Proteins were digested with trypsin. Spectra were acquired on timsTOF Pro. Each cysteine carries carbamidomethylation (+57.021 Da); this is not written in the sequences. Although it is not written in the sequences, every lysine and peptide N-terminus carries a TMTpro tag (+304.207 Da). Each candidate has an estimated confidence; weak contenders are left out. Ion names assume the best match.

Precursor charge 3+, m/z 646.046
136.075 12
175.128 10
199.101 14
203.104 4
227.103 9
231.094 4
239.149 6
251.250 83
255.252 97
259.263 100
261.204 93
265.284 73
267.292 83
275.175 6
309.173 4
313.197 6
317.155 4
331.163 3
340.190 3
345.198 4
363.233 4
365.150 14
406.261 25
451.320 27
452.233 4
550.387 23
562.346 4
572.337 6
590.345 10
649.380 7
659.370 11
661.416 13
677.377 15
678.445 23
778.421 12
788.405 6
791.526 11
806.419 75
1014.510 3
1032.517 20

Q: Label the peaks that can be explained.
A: b1 = 406.261, y1 = 451.320, y2 = 550.387, a3 = 562.346, b3-H2O = 572.337, b3 = 590.345, a4 = 649.380, b4-H2O = 659.370, y3-NH3 = 661.416, b4 = 677.377, y3 = 678.445, a5 = 778.421, b5-H2O = 788.405, y4 = 791.526, b5 = 806.419, b7-H2O = 1014.510, b7 = 1032.517

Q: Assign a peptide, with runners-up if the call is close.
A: {"TPSSEPELIQVK": 0.99}

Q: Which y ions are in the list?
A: y1, y2, y3 and y4.

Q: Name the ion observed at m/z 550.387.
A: The peak at m/z 550.387 belongs to y2, i.e. the last 2 residues (VK), charge 1+.

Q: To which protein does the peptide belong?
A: Amino acid transporter (Slc1a5, A0A3L7H4J3), residues 503 to 514 (shared; other genes: 1).